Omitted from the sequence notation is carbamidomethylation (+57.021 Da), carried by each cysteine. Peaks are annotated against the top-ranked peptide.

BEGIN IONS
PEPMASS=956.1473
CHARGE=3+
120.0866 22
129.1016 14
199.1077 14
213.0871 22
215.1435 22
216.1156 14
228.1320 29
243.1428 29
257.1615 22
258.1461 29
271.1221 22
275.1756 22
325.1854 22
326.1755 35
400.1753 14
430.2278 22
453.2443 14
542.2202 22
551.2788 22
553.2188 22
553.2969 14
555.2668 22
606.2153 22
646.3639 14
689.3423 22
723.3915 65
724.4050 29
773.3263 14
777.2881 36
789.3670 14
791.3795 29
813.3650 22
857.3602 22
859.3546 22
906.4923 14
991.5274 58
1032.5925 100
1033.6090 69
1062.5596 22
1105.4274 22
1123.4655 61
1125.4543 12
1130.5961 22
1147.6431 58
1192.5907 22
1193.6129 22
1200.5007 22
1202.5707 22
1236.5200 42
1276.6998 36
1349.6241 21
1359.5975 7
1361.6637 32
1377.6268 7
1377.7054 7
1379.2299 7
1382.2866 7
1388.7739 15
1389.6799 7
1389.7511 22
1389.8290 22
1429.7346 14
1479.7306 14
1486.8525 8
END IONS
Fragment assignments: 129.1016 = y1-18, 257.1615 = y2-18, 258.1461 = y2-17, 275.1756 = y2, 542.2202 = b6-64, 606.2153 = b6, 723.3915 = y6, 1032.5925 = y9, 1105.4274 = b11-18, 1123.4655 = b11, 1130.5961 = y10-17, 1147.6431 = y10, 1236.5200 = b12, 1349.6241 = b13, 1388.7739 = y12
Candidates, best first:
- DM[Oxidation]GSQASTVTEILELQDPLVYTAIQK | 90%
Modifications: oxidation on M2 | Cleavages seen: 9 of 25 | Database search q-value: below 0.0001 | Residues whose order the peaks leave open: D1-A6, S7-E11, L15-Q16, P18-V20, Y21-I24, Q25-K26

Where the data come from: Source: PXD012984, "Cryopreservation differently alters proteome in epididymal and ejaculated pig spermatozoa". Origin (species): Sus scrofa domesticus. Sample conditions: material: spermatozoa. Digestion enzyme: trypsin. MS instrument: TripleTOF 5600.